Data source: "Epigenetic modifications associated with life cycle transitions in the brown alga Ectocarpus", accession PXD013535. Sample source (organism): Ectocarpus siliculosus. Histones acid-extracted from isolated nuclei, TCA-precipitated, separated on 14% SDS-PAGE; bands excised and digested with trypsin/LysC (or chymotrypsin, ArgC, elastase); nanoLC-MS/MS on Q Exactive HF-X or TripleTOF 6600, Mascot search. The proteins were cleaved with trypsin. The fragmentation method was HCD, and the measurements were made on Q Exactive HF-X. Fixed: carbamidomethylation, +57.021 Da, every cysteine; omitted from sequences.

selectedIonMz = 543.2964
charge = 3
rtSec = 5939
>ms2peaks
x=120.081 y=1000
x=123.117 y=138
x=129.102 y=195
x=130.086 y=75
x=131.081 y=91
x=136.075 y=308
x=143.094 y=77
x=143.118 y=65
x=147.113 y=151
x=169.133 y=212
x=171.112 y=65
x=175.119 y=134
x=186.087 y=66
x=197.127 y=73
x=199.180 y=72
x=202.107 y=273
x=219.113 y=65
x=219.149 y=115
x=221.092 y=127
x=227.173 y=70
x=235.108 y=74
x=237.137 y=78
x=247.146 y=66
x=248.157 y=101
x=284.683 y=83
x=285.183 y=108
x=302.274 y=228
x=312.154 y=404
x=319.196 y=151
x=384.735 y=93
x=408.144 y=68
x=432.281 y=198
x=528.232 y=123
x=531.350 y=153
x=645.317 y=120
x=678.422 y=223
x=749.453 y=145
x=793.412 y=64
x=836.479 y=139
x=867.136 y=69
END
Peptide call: YGLPVDFSAFVLATK (99%)
Modified residues: none
Chemical formula: C79H118N16O21
Theoretical neutral mass: 1626.8657 Da
Mass error: +1.0 ppm
Matched intensity: 70%
Bond coverage: 10 of 14
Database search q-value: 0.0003
Source protein: V-type proton ATPase subunit C (Esi_0048_0106, D7G2Q6)
Location: 369-383
Taxon: Ectocarpus siliculosus
Neutral mass: 1626.867 Da
Identified fragments:
imm. F 120.081
y1-H2O 129.102
y1-NH3 130.086
imm. Y 136.075
internal-GL-CO 143.118
y1 147.113
internal-PV-CO 169.133
internal-GL 171.112
internal-PV 197.127
internal-AF 219.113
internal-FV-CO 219.149
b2 221.092
internal-FS 235.108
internal-FV 247.146
y2 248.157
internal-PVD 312.154
y3 319.196
y4 432.281
y5 531.350
b6 645.317
y6 678.422
y7 749.453
y8 836.479